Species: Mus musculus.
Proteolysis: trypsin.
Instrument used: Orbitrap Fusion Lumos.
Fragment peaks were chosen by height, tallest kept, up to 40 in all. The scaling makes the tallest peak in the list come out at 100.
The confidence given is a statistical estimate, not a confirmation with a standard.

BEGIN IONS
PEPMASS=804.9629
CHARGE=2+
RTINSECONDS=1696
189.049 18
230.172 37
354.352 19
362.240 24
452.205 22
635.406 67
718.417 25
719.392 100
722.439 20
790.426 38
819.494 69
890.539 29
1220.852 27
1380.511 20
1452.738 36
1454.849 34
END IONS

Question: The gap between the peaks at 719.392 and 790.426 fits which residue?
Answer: Gap of 71.034 observed, consistent with residue mass 71.037 for alanine (A).

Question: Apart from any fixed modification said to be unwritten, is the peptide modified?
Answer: Yes, the following: a TMTpro tag on the N-terminus and a TMTpro tag on K10.

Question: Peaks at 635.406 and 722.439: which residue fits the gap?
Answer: A gap of 87.033 fits serine (S), residue mass 87.032.

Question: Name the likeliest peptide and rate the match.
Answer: (tmtpro)-GLEDAPSPSK(tmtpro)
Probability correct: 99%

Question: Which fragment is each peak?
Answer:
719.392 b4
819.494 y5
635.406 y3
790.426 b5
890.539 y6
362.240 b1
722.439 y4

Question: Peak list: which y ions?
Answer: y3, y4, y5 and y6.

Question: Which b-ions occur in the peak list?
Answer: b1, b4 and b5.

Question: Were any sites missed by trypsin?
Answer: No.